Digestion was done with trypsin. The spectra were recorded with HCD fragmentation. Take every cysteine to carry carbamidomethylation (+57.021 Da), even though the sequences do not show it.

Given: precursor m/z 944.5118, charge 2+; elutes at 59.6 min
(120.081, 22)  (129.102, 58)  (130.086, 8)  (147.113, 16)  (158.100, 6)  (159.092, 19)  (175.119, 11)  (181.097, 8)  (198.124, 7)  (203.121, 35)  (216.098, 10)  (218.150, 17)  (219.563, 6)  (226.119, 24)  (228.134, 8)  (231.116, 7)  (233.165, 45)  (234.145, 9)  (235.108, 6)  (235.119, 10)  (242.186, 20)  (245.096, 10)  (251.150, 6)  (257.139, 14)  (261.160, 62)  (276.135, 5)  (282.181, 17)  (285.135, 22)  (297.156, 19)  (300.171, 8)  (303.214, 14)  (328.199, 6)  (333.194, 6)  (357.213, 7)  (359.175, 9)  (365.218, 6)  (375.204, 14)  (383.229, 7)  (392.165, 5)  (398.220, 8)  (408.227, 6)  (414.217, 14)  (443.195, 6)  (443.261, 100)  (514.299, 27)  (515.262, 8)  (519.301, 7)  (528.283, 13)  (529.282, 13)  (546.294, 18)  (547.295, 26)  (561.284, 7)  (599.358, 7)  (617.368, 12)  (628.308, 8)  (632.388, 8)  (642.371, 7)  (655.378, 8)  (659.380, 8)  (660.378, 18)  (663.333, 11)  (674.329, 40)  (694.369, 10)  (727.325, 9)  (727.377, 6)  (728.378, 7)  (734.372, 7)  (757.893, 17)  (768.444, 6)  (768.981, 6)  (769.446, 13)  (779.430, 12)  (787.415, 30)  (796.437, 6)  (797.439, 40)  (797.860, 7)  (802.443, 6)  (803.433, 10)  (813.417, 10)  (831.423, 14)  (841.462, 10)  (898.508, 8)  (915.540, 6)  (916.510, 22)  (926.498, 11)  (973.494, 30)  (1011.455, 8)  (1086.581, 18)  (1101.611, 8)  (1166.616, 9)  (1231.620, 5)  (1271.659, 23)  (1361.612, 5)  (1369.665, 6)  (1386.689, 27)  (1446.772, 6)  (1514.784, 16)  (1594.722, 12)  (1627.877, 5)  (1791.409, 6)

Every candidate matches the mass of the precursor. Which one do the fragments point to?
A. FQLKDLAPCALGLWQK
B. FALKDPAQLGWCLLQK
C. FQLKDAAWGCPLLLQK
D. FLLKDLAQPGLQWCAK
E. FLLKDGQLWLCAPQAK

E. b and y ions that find a matching peak: 2 for A, 1 for B, 2 for C, 9 for D and 18 for E.

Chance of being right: 0.99
What each peak is: 120.08 [immonium F], 129.10 [y1-H2O], 130.09 [y1-NH3], 147.11 [y1], 159.09 [immonium W], 198.12 [int. PQ-CO], 218.15 [y2], 226.12 [int. PQ], 233.17 [a2], 242.19 [int. LK], 261.16 [b2], 297.16 [int. APQ], 300.17 [int. LW], 328.20 [y3-H2O], 357.21 [int. LKD], 443.26 [y4], 514.30 [y5], 599.36 [b5-H2O], 617.37 [b5], 674.33 [y6], 757.89 [y13^2], 787.42 [y7], 802.44 [b7], 898.51 [b8-NH3], 915.54 [b8], 973.49 [y8], 1086.58 [y9], 1101.61 [b9], 1271.66 [y11], 1369.67 [y12-NH3], 1386.69 [y12], 1514.78 [y13], 1627.88 [y14]